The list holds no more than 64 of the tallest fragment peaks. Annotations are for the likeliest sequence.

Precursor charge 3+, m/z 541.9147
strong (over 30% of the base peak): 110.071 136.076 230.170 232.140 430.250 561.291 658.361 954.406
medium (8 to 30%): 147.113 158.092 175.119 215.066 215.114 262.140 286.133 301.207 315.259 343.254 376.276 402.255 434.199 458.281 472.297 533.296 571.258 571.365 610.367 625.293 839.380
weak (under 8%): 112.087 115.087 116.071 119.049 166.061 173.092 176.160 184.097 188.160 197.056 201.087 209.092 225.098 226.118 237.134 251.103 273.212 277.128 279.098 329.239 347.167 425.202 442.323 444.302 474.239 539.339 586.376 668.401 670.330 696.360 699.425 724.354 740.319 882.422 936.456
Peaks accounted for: 175.119 is y1 +R, 232.140 is y2 +G, 347.167 is y3 +D, 434.199 is y4 +S, 571.258 is y5 +H, 286.133 is y5²⁺, 670.330 is y6 +V, 301.207 is b1 +[+229.1629]-A, 430.250 is b2 +E, 561.291 is b3 +M, 724.354 is b4 +Y, 839.380 is b5 +D, 954.406 is b6 +D, 158.092 is y1-NH3, 215.114 is y2-NH3, 209.092 is y4-NH3²⁺, 277.128 is y5-H2O²⁺, 273.212 is a1, 402.255 is a2, 533.296 is a3, 696.360 is a4, 225.098 is HS internal, 237.134 is VH internal, 251.103 is YD-CO internal, 279.098 is YD internal, 110.071 is imm(H), 112.087 is imm(R-NH3), 136.076 is imm(Y), 230.170 is tag ion
Rank 1: [+229.1629]-AEMYDDVHSDGR, confident, 99%
PTMs: a TMT 6/10/11-plex tag on the N-terminus
Calculated mass: 1622.7198 Da
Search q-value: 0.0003
Neutral mass: 1622.722 Da

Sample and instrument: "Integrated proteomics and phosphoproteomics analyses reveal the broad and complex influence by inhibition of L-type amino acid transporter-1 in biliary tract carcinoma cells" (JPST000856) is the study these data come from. This one is from Homo sapiens. Cells treated with JPH203 for 1 day; proteins digested, TMT-labelled, phosphopeptides enriched by immobilized metal affinity chromatography (IMAC) or whole proteome analysed; fractionated; LC-MS/MS on Q Exactive with MS2-based TMT quantitation. Recorded for this sample: strain: KKU-100; material: biliary tract cancer cells; extract: whole proteome. The proteins were cleaved with trypsin. Acquired on Q Exactive.